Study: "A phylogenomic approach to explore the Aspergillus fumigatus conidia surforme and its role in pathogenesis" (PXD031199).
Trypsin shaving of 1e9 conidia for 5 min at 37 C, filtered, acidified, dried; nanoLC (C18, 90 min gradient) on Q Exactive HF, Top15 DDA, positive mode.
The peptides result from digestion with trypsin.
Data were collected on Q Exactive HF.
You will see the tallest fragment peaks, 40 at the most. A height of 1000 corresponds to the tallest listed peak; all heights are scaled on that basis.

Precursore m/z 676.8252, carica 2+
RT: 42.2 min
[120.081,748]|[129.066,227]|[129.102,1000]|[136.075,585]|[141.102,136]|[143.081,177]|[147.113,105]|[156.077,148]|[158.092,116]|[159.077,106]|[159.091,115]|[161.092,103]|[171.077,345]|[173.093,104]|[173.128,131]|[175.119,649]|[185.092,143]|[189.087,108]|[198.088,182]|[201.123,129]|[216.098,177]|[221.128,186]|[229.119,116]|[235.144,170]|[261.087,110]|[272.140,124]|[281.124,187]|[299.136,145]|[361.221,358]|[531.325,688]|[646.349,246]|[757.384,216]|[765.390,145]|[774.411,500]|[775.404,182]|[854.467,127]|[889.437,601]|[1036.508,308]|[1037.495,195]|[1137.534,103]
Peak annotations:
| m/z | ion |
|---|---|
| 120.08 | imm F |
| 129.07 | b2 |
| 158.09 | y1-NH3 |
| 159.08 | int(AS) |
| 161.09 | int(ST-CO) |
| 171.08 | int(ST-H2O) |
| 173.13 | int(IS-CO) |
| 175.12 | y1 |
| 189.09 | int(ST) |
| 198.09 | b3-H2O |
| 201.12 | int(IS) |
| 216.10 | b3 |
| 299.14 | b4-H2O |
| 361.22 | y3 |
| 531.33 | y5 |
| 646.35 | y6 |
| 757.38 | y7-NH3 |
| 774.41 | y7 |
| 889.44 | y8 |
| 1036.51 | y9 |
Peptide: GASTFDQDGISVR
Conf.: firm
Runners-up: none found
Modified residues: none; Calculated mass: 1351.6368 Da; Share of listed intensity explained: 59%; Bonds covered: 9 of 12; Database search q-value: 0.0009; Neutral mass: 1351.636 Da; Peptide ends: one end was not made by the enzyme; Residues whose order the peaks leave open: G1-A2, G9-I10, S11-V12